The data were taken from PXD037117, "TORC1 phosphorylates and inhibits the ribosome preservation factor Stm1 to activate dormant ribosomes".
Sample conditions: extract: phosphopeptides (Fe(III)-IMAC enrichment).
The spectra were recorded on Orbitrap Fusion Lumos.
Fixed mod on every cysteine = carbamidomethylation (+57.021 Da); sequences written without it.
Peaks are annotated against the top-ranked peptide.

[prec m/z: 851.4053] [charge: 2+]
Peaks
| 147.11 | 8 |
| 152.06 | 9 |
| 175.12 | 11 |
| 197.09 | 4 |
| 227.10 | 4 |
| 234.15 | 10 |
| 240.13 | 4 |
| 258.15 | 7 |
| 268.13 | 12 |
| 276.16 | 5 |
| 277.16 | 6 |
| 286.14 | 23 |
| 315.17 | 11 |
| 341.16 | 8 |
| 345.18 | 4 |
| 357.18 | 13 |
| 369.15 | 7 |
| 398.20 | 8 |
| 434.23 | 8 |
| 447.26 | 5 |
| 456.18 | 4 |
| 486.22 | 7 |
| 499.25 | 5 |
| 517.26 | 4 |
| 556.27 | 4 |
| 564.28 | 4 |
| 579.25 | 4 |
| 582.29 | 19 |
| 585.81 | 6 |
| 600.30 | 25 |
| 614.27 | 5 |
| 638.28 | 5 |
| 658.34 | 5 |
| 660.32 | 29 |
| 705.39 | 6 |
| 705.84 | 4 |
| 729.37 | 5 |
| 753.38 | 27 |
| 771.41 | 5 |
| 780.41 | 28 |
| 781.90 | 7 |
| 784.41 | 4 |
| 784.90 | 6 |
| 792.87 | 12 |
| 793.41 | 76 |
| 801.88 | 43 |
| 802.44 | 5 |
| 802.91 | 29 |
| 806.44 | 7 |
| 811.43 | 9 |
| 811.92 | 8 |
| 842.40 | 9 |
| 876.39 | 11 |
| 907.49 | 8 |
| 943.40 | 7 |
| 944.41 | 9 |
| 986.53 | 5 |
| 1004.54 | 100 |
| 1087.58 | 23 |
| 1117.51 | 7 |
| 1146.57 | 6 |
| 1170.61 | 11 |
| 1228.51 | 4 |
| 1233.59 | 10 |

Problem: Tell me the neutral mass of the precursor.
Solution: 1700.796 Da, the result of (m/z minus 1.00728) times 2.

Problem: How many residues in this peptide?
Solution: 16 amino acid residues.

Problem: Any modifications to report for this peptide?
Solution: Yes - phosphorylation on T6.

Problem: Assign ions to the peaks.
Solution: 175.12: y1, 315.17: b3, 398.20: b4-H2O, 434.23: y4, 499.25: b5-H2O, 517.26: b5, 600.30: b6-H3PO4, 705.39: y7, 806.44: y8, 842.40: precursor-H2O(2+), 907.49: y9, 986.53: y10-H2O, 1004.54: y10, 1087.58: y11-H3PO4

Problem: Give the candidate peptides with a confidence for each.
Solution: KADTTT(+79.97)PTTSAITASR (0.98)

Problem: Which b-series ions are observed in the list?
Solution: b3 and b5.

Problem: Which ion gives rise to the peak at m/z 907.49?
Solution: Identity of m/z 907.49: y9 - the last 9 residues (TTSAITASR), charge 1+.

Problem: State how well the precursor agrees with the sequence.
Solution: Calc. m/z 851.4064, error -1.3 ppm.